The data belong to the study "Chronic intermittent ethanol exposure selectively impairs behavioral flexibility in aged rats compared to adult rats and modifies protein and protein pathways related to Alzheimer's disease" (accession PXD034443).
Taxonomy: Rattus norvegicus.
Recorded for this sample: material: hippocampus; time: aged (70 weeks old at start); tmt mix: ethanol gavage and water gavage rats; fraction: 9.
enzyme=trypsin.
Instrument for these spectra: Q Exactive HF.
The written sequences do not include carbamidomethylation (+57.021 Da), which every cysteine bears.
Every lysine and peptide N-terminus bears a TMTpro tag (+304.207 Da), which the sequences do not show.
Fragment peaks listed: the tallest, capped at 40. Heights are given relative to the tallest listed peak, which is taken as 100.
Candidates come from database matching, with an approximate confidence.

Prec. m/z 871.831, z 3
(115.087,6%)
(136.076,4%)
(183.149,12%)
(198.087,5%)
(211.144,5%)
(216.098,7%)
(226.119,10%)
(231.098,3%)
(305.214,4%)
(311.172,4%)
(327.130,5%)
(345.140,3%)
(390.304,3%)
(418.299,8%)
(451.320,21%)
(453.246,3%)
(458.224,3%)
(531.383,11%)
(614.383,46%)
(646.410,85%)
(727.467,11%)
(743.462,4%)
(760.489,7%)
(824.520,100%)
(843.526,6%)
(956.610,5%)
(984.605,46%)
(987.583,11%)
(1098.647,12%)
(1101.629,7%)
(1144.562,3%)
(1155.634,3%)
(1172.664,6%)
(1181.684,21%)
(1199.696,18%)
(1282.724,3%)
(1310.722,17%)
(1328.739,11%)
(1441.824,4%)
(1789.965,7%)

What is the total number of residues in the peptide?
Residue count: 17.

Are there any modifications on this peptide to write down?
None to report.

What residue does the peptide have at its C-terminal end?
Lysine, i.e. K.

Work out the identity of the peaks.
451.32 → y1
614.38 → y2
727.47 → y3
824.52 → y4
987.58 → y5
1101.63 → y6
1172.66 → y7
418.30 → b1
531.38 → b2
646.41 → b3
743.46 → b4
984.61 → b6
1098.65 → b7
1199.70 → b8
1328.74 → b9
1441.82 → b10
1789.97 → b13
1155.63 → y7-NH3
1181.68 → b8-H2O
1310.72 → b9-H2O
390.30 → a1
956.61 → a6
183.15 → internal PI-CO
198.09 → internal NT-H2O
211.14 → internal PI
216.10 → internal NT
226.12 → internal PQ
231.10 → internal TE
327.13 → internal NTE-H2O
345.14 → internal NTE
453.25 → internal PQIN
458.22 → internal INTE
136.08 → imm(Y)
305.21 → intact tag

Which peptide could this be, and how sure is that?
{"LLDPQINTEIANYPIYK": "99%"}

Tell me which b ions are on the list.
b1, b2, b3, b4, b6, b7, b8, b9, b10 and b13.

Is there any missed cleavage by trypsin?
No site was missed.

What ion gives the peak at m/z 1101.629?
The annotation at m/z 1101.629 is y6, which stands for the last 6 residues (NYPIYK), charge 1+.